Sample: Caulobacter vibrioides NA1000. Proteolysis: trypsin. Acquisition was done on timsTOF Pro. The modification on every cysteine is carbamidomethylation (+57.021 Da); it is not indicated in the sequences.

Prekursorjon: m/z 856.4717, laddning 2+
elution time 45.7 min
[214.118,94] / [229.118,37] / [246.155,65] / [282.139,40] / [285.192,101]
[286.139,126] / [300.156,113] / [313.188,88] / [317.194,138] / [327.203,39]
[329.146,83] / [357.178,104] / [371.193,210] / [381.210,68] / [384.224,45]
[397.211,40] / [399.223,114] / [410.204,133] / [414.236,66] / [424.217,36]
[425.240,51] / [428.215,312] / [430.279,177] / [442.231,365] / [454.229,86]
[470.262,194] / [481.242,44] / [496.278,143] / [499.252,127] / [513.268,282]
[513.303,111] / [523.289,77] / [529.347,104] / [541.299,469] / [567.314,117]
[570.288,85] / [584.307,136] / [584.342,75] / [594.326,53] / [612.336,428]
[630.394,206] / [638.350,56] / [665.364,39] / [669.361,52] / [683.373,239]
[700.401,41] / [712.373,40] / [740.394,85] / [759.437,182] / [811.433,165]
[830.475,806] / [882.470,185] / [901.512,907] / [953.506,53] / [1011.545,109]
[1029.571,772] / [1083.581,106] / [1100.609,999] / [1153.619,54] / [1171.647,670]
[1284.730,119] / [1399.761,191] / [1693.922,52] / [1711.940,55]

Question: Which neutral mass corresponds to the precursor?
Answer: 1710.929 Da [(m/z − 1.00728) × 2].

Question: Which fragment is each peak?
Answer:
  246.155 y2 +AR
  317.194 y3 +A
  430.279 y4 +L
  529.347 y5 +V
  630.394 y6 +T
  759.437 y7 +E
  830.475 y8 +A
  901.512 y9 +A
  1029.571 y10 +Q
  1100.609 y11 +A
  1171.647 y12 +A
  1284.730 y13 +L
  1399.761 y14 +D
  214.118 b3 +AAA
  313.188 b4 +V
  428.215 b5 +D
  541.299 b6 +L
  612.336 b7 +A
  683.373 b8 +A
  811.433 b9 +Q
  882.470 b10 +A
  953.506 b11 +A
  1083.581 y11-NH3
  410.204 b5-H2O
  523.289 b6-H2O
  594.326 b7-H2O
  665.364 b8-H2O
  285.192 a4
  513.303 a6
  584.342 a7
  1711.940 precursor
  229.118 int. DL
  286.139 int. AVD
  300.156 int. DLA
  357.178 int. AAVD
  371.193 int. DLAA
  384.224 int. LAAQ
  399.223 int. AVDL

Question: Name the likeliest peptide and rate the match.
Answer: AAAVDLAAQAAETVLAAR
Confidence in the match: firm